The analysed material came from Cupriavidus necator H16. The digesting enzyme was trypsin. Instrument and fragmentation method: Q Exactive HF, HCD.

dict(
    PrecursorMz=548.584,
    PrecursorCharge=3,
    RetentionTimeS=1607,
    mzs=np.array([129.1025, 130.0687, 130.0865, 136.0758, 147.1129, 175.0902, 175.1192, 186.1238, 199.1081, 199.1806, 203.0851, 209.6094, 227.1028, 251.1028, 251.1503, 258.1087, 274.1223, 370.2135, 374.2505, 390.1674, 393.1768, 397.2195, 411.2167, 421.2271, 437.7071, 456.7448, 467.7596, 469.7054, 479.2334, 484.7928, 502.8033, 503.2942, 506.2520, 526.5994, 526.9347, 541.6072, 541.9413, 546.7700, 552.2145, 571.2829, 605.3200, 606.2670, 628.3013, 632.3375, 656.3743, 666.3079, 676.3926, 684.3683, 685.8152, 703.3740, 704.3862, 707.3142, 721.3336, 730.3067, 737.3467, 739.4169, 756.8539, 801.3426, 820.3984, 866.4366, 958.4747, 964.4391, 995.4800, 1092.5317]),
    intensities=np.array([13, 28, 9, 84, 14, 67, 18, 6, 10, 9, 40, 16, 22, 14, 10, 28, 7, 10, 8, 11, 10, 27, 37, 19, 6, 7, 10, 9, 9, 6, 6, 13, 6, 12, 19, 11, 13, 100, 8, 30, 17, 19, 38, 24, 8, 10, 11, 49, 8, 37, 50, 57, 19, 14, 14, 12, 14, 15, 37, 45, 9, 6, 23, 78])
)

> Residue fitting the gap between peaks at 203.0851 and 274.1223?
Spacing 71.0372 -> alanine (A), residue mass 71.0371.

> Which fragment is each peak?
147.1129 -> y1, 374.2505 -> y3, 503.2942 -> y4, 632.3375 -> y5, 703.3740 -> y6, 866.4366 -> y7, 995.4800 -> y8, 1092.5317 -> y9, 546.7700 -> y9^2, 628.3013 -> y10^2, 685.8152 -> y11^2, 721.3336 -> y12^2, 756.8539 -> y13^2, 203.0851 -> b2, 274.1223 -> b3, 552.2145 -> b5, 129.1025 -> y1-H2O, 130.0865 -> y1-NH3, 175.0902 -> a2, 199.1081 -> int(PE-CO), 227.1028 -> int(PE), 258.1087 -> int(AAD), 390.1674 -> int(YPE), 136.0758 -> Y immonium

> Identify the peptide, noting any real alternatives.
MAADYPEYAEEARK (prob. 99%)
Likely co-fragmented peptide: RWYVVHAYSGM[Oxidation]EK [z=3] - 506.2520 -> b3, 605.3200 -> b4, 704.3862 -> b5, 730.3067 -> y6, 801.3426 -> y7